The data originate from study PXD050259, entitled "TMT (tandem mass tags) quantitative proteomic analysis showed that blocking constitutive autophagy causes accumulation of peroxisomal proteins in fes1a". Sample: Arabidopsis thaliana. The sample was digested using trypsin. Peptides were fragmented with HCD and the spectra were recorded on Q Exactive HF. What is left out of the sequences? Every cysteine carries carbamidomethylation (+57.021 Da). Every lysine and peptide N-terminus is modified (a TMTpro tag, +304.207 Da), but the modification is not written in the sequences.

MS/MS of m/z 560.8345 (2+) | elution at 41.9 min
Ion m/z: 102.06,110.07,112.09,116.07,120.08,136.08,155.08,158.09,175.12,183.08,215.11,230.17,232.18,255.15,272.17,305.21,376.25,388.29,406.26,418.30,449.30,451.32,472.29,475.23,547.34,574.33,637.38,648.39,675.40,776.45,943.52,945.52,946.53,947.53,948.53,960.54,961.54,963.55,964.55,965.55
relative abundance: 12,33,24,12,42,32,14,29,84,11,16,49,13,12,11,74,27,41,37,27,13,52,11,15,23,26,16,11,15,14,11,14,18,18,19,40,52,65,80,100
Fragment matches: y1 +R = 175.12; y5 = 574.33; b1 +L = 418.30; b2 +E = 547.34; b3 +Q = 675.40; b4 +T = 776.45; y1-17 = 158.09; y2-17 = 215.11; Imm-E = 102.06; Imm-R-17 = 112.09; tag ion = 305.21
Peptide matches:
1. LEQTLGR (very strong)
Calculated monoisotopic mass: 1119.6573 Da
Precursor error: -2.5 ppm
Bonds covered: 5 of 6
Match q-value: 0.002
Precursor neutral mass: 1119.654 Da